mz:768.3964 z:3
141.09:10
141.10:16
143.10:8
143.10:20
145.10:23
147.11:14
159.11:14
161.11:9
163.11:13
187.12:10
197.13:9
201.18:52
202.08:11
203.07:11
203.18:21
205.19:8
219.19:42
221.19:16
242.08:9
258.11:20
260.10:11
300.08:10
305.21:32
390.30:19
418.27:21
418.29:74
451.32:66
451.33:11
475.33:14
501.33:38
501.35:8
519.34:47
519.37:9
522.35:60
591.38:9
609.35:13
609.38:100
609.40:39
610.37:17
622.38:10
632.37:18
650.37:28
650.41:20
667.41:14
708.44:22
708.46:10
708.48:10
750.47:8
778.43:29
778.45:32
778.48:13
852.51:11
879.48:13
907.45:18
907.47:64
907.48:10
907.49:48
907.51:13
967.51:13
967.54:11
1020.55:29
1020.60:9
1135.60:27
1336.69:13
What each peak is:
| m/z | ion |
|---|---|
| 202.08 | int. NS |
| 258.11 | int. QE |
| 305.21 | cleaved tag |
| 390.30 | a1 |
| 418.29 | b1 |
| 451.32 | y1 |
| 501.33 | b2-H2O |
| 519.34 | b2 |
| 522.35 | y2 |
| 591.38 | y3-H2O |
| 609.38 | y3 |
| 622.38 | a3 |
| 632.37 | b3-H2O |
| 650.37 | b3 |
| 708.46 | y4 |
| 778.45 | b4 |
| 852.51 | y6 |
| 907.49 | b5 |
| 967.54 | y7 |
| 1135.60 | b7 |
| 1336.69 | b9 |
Assignment: (+304.21)-LTMQEIDNSN(+0.98)GSVSAK(+304.21) (prob. 0.95)
PTMs: an iTRAQ 8-plex tag on the N-terminus, deamidation on N10 and an iTRAQ 8-plex tag on K16
Molecular formula: C82[13C]14H163N25[15N]2O35S
Monoisotopic mass: 2302.1936 Da
Precursor mass error: -11.4 ppm
Bond coverage: 12 of 15
Neutral mass: 2302.167 Da
Residues the ladder does not order: I6-D7, N8-S9, G11-S12

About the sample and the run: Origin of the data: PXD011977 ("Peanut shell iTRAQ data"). The biological material was derived from Arachis hypogaea. Experimental condition: run type: fraction series; material: shell; extract: high-pH reversed-phase peptide fraction; itraq channels: mixed treatment conditions. Digestion: trypsin. MS/MS acquired on TripleTOF 5600.